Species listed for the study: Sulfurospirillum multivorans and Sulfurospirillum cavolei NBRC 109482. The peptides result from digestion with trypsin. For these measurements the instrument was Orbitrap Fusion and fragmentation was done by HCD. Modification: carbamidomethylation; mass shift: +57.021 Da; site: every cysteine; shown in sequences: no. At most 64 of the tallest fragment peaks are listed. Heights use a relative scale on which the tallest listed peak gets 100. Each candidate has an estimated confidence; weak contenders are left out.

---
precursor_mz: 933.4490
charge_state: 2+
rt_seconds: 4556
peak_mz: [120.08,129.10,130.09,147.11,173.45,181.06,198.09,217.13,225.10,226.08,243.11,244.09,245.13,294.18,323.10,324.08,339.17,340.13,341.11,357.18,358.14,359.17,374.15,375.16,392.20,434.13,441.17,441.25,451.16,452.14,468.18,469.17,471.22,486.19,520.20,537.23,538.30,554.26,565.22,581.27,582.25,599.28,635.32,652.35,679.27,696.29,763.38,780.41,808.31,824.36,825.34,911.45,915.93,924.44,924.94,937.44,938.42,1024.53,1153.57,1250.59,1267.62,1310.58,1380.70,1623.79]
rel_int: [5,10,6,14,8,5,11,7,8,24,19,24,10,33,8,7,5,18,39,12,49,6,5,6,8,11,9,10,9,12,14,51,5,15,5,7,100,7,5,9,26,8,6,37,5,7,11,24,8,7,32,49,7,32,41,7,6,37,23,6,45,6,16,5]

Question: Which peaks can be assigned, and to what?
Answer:
147.11 → y1
294.18 → y2
441.25 → y3
538.30 → y4
652.35 → y5
780.41 → y6
911.45 → y7
1024.53 → y8
1153.57 → y9
1267.62 → y10
1380.70 → y11
1623.79 → y13
243.11 → b2
358.14 → b3
486.19 → b4
599.28 → b5
129.10 → y1-H2O
130.09 → y1-NH3
635.32 → y5-NH3
763.38 → y6-NH3
1250.59 → y10-NH3
225.10 → b2-H2O
226.08 → b2-NH3
340.13 → b3-H2O
341.11 → b3-NH3
468.18 → b4-H2O
469.17 → b4-NH3
581.27 → b5-H2O
582.25 → b5-NH3
696.29 → b6-NH3
824.36 → b7-H2O
825.34 → b7-NH3
937.44 → b8-H2O
938.42 → b8-NH3
1310.58 → b11-H2O
924.44 → p-H2O^2
217.13 → int PF-CO
244.09 → int DQ
245.13 → int PF
357.18 → int DQL
359.17 → int NPF
374.15 → int MQN
392.20 → int PFF
471.22 → int NDQL
120.08 → imm(F)
924.94 → p-H2O^2 13C

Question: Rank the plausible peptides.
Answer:
1) QNDQLNELMQNPFFK (99%)

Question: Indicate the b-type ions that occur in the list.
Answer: b2, b3, b4 and b5.

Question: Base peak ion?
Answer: At m/z 538.30: y4, corresponding to the last 4 residues (PFFK), charge 1+.

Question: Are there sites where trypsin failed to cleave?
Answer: There are none.

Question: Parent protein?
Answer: Periplasmic serine endoprotease (SMUL_1965, A0AA86ALV4, Sulfurospirillum multivorans), residues 65 to 79.